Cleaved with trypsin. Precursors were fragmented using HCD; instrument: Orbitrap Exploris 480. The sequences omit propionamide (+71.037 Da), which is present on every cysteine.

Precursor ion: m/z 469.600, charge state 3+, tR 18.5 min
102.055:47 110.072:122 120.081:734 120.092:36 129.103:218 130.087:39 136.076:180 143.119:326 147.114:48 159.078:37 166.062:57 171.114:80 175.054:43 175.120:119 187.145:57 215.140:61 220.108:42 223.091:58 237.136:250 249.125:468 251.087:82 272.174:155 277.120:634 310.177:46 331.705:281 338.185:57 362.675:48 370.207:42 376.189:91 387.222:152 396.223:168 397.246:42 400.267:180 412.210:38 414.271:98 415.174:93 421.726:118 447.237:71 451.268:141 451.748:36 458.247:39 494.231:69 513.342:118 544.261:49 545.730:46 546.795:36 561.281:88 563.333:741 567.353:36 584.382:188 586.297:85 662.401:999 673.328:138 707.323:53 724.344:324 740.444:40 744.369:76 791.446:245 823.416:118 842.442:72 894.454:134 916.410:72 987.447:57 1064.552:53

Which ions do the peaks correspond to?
[(110.072, "imm(H)"), (129.103, "y1-H2O+"), (130.087, "y1-NH3+"), (136.076, "imm(Y)"), (147.114, "y1+"), (310.177, "y2+"), (362.675, "y5++"), (397.246, "b4-NH3+"), (412.210, "y6++"), (414.271, "b4+"), (447.237, "y3+"), (513.342, "b5+"), (544.261, "y4-NH3+"), (561.281, "y4+"), (567.353, "b6-NH3+"), (584.382, "b6+"), (707.323, "y5-NH3+"), (724.344, "y5+"), (823.416, "y6+"), (894.454, "y7+"), (1064.552, "y9+")]

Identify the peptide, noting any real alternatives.
KTLAVAVYNHYK
Match confidence: 99%

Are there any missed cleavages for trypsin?
1 found, after K1.

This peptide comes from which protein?
ATP-dependent Clp protease ATP-binding subunit ClpX (clpX, A0A1M6IYF7, Desulfofundulus thermosubterraneus), residues 80 to 91.

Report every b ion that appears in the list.
b4, b5 and b6.

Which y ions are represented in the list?
y1, y2, y3, y4, y5, y6, y7 and y9.